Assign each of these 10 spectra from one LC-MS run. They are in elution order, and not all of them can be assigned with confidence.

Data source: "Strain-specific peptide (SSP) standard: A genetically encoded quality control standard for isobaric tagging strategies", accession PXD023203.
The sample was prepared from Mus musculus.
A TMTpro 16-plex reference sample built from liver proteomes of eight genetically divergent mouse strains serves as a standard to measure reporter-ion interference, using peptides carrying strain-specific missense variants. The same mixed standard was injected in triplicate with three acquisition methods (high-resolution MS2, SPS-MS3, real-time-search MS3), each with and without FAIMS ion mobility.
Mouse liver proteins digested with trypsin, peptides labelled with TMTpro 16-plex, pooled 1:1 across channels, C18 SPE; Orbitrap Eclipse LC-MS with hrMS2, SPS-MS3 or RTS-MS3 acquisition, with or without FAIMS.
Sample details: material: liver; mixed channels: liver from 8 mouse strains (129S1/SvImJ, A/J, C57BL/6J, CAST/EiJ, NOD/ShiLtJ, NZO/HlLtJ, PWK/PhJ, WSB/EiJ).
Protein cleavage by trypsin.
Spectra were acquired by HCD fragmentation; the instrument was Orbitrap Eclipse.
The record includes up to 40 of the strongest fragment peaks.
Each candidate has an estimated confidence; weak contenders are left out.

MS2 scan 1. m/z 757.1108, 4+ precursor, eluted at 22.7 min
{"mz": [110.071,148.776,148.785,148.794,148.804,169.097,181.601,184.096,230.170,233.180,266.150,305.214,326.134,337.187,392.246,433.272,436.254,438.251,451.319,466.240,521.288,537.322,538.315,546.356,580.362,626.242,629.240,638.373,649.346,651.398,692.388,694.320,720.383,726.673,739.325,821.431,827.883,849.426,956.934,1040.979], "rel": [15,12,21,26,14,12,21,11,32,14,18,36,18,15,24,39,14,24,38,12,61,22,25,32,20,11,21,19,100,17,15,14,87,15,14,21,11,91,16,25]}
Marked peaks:
110.071: Imm-H
169.097: int. PA
266.150: int. PPA
305.214: intact tag
337.187: int. PPAA
392.246: b1
451.319: y1
521.288: b2
580.362: y2
649.346: b3
651.398: y3
692.388: a4
720.383: b4
821.431: a5
827.883: y12++
849.426: b5
Sequence: (+304.21)-SEQAEPPAAADTHEAGDQNEAEK(+304.21) plus a sodium ion in place of a proton (+21.982 Da), site not determined
Confidence in the match: about even

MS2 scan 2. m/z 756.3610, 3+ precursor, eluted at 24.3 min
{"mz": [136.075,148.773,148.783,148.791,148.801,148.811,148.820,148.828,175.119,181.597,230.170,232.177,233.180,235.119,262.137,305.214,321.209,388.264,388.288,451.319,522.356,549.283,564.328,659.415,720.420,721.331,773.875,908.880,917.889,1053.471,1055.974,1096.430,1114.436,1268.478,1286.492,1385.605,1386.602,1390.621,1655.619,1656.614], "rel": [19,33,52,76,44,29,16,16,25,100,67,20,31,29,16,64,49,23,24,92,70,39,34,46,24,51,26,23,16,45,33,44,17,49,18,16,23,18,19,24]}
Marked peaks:
136.075: Imm-Y
305.214: intact tag
451.319: y1
549.283: b2
721.331: b4
773.875: y12++
Sequence: (+304.21)-EDGDYSPNGSAQPGDK(+304.21) and a sodium ion in place of a proton (+21.982 Da), position not fixed by the fragments
Confidence in the match: about even

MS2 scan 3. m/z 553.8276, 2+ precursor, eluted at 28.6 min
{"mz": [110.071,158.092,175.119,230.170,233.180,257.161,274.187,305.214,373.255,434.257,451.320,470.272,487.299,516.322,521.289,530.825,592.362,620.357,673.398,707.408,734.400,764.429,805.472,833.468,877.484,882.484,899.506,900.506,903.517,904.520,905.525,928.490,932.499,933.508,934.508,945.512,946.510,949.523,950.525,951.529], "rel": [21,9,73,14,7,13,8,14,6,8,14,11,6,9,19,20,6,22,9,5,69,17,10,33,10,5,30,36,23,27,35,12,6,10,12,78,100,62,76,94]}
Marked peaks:
158.092: y1-NH3
175.119: y1
257.161: y2-NH3
274.187: y2
305.214: intact tag
373.255: y3
434.257: b1
470.272: y4-NH3
487.299: y4
521.289: b2
592.362: a3
620.357: b3
673.398: y6
734.400: b4
805.472: a5
833.468: b5
Sequence: (+304.21)-T(+27.99)SVNVVR
Confidence in the match: highly likely
Matched intensity: 30%; Bonds covered: 6 of 6

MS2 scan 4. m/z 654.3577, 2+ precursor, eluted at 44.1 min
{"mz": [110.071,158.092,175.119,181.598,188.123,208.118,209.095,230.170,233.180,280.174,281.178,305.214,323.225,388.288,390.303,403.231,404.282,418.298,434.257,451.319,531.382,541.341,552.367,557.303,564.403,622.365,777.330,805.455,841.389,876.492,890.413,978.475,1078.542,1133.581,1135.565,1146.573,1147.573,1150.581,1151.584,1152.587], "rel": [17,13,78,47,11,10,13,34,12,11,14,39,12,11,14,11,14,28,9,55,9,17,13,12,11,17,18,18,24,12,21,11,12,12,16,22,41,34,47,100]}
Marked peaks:
158.092: y1-NH3
175.119: y1
305.214: intact tag
390.303: a1
418.298: b1
531.382: b2
777.330: y9
805.455: b6
876.492: b7
890.413: y10
Sequence: (+304.21)-LLCGGGAAADR
Confidence in the match: almost certain
Matched intensity: 27%; Bonds covered: 5 of 10

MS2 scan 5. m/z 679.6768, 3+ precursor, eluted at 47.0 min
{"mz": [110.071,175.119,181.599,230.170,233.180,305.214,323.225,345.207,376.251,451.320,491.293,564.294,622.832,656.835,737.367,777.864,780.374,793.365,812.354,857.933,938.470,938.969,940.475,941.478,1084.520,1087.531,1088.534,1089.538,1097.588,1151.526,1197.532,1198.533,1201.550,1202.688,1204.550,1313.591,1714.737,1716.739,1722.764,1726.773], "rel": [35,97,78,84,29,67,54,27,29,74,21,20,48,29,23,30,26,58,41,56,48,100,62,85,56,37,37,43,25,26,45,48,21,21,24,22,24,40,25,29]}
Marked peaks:
305.214: intact tag
451.320: y1
564.294: b3
622.832: y8++
737.367: y10++
793.365: b5
1097.588: y7
Sequence: (+304.21)-SGDNDFPVNEQGK(+304.21), carrying a sodium ion in place of a proton (+21.982 Da) at an undetermined site
Confidence in the match: less likely

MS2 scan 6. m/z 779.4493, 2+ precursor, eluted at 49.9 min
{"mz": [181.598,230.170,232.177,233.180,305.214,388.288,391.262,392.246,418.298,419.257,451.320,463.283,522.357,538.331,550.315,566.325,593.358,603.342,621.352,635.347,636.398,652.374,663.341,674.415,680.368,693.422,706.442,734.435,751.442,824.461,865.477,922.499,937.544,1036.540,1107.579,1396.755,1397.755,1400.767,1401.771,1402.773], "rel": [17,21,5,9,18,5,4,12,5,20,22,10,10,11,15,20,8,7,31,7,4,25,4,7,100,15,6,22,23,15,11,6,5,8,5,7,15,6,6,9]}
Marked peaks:
305.214: intact tag
392.246: b1
451.320: y1
463.283: b2
522.357: y2
550.315: b3
593.358: a4
603.342: b4-H2O
621.352: b4
636.398: y3
693.422: y4
706.442: a5
734.435: b5
824.461: y5
865.477: b6
922.499: b7
937.544: y6
1036.540: b8
1107.579: b9
Sequence: (+304.21)-SASAIMGNAK(+304.21)
Confidence in the match: almost certain
Matched intensity: 41%; Bonds covered: 9 of 9

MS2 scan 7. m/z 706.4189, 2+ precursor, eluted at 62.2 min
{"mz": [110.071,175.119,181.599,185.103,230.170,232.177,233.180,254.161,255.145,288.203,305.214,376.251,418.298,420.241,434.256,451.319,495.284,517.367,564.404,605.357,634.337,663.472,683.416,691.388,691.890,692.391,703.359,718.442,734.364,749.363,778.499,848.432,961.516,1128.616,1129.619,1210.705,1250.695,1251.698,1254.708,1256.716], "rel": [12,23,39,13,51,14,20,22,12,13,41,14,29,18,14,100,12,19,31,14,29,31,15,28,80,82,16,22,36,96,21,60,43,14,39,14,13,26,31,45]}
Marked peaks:
305.214: intact tag
420.241: b1
451.319: y1
564.404: y2
634.337: b3
663.472: y3
749.363: b4
778.499: y4
848.432: b5
961.516: b6
Sequence: (+304.21)-S(+27.99)VDDVIK(+304.21)
Confidence in the match: highly likely
Matched intensity: 38%; Bonds covered: 5 of 6

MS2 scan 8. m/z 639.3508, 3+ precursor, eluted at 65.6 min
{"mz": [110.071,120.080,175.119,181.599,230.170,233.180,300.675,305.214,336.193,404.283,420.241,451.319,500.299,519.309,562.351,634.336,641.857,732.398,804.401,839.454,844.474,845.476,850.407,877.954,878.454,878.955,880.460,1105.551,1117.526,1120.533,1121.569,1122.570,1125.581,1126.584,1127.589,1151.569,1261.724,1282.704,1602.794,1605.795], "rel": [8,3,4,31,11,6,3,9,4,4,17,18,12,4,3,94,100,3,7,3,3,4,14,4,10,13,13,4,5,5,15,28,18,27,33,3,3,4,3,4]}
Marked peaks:
110.071: Imm-H
305.214: intact tag
420.241: b1
451.319: y1
519.309: b2
634.336: b3
641.857: y8++
1282.704: y8
Sequence: (+304.21)-DVDPGEHYIIK(+304.21) + a sodium ion in place of a proton (+21.982 Da) (site open)
Confidence in the match: about even

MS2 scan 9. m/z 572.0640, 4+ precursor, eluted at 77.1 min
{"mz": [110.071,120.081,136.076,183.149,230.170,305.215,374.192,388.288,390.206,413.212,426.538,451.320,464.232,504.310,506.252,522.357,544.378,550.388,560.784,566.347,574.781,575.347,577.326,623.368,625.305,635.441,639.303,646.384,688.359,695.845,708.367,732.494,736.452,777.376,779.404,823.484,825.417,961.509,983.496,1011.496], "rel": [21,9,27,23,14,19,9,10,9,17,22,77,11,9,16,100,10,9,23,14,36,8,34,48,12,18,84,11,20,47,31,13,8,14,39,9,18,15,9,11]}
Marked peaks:
110.071: Imm-H
136.076: Imm-Y
305.215: intact tag
413.212: b5++
426.538: b8+++
451.320: y1
464.232: b9+++
506.252: b6++
522.357: y2
574.781: b7++
635.441: y3
639.303: b8++
688.359: b4
695.845: b9++
732.494: y4
777.376: b10++
825.417: b5
983.496: a6
1011.496: b6
Sequence: (+304.21)-NGPDHWHELYPIAK(+304.21)
Confidence in the match: almost certain
Matched intensity: 62%; Bonds covered: 10 of 13

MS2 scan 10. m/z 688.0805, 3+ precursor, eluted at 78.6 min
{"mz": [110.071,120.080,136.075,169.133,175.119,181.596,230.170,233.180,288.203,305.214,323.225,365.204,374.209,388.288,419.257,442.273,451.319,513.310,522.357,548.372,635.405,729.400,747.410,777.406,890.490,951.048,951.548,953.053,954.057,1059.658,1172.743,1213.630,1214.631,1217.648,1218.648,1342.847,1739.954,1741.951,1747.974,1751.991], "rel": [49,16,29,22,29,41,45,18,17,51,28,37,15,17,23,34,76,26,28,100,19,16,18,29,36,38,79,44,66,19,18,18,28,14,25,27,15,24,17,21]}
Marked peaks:
305.214: intact tag
419.257: b1
451.319: y1
548.372: y2
777.406: b5
890.490: b6
1059.658: y6
1172.743: y7
1342.847: y9
Sequence: (+304.21)-NSS(+27.99)VGLIQLNRPK(+304.21)
Confidence in the match: about even
Not ruled out: (+304.21)-NS(+27.99)SVGLIQLNRPK(+304.21) (about even)